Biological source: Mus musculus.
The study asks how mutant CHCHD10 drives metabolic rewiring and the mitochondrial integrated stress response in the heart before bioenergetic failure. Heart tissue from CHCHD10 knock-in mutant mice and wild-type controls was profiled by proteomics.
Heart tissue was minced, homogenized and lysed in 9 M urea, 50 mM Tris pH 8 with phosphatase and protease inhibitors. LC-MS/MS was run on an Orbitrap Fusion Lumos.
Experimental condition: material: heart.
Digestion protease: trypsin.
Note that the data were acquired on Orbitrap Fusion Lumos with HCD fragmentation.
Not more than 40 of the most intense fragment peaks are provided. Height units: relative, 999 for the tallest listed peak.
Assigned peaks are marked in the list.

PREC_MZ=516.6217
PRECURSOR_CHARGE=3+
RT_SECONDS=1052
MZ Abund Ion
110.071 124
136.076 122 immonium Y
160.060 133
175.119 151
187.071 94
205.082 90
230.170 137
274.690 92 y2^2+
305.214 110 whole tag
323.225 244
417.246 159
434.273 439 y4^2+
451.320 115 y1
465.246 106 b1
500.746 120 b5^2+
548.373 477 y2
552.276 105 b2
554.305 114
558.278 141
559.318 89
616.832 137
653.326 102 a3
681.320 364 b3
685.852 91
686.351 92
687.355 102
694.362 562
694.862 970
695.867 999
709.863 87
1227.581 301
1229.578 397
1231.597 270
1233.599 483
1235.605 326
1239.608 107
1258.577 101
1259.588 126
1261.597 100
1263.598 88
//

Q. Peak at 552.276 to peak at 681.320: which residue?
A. Subtraction gives 129.044, which matches the residue mass of glutamate (E) (129.043).

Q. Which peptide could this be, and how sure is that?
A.
* (tmtpro)-C(cam)SEYRPK(tmtpro) [highly likely]

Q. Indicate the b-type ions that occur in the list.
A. b1, b2, b3 and b5.